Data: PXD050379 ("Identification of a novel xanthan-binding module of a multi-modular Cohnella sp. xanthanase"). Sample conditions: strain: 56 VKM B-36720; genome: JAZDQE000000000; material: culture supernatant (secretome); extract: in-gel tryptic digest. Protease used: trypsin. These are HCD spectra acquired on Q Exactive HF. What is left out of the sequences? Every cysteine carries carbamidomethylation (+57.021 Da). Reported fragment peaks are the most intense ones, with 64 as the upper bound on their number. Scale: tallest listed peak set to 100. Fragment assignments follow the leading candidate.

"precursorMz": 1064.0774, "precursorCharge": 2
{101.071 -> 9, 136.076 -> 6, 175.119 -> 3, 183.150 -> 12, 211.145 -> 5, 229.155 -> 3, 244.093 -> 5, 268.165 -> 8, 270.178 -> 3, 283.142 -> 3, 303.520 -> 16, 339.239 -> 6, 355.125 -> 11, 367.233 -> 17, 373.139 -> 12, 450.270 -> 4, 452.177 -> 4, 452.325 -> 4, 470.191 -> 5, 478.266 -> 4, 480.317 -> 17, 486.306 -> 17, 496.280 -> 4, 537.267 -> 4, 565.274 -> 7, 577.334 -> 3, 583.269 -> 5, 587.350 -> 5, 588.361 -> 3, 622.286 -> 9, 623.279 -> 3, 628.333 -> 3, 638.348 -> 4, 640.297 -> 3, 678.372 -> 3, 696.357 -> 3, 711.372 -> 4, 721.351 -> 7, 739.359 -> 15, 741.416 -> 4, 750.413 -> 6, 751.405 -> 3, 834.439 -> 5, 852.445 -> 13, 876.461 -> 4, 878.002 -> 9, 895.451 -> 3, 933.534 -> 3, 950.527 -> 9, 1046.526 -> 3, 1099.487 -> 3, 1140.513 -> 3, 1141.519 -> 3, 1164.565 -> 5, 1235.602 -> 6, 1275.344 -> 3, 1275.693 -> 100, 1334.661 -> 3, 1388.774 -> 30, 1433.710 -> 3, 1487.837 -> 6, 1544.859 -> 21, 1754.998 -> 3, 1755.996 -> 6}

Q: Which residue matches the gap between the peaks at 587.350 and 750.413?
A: The gap equals 163.063 and corresponds to tyrosine (Y), which has a residue mass of 163.063.

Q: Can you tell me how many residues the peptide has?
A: Peptide length = 19 residues.

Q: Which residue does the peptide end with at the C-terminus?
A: Arginine (R)

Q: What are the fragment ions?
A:
immonium Q: 101.071
immonium Y: 136.076
y1: 175.119
int(PI-CO): 183.150
int(PI): 211.145
int(DQ): 244.093
int(PIG): 268.165
b3-H2O: 355.125
int(PIGV): 367.233
b3: 373.139
b4-H2O: 452.177
b4: 470.191
int(PIGVI): 480.317
y4: 486.306
b5: 583.269
y5: 587.350
b6-H2O: 622.286
y11++: 638.348
b6: 640.297
b7-H2O: 721.351
b7: 739.359
y6: 750.413
b8-H2O: 834.439
b8: 852.445
y16++: 878.002
y8: 950.527
y11: 1275.693
y12: 1388.774
y13: 1487.837
y14: 1544.859
y16: 1754.998
y16 M+1: 1755.996

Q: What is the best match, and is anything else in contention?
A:
1. EDQPIGVIPIDSIYTPITR	99%

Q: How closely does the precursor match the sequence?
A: Calculated m/z: 1064.0702; error: +6.7 ppm.

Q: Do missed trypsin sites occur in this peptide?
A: Missed sites: 0.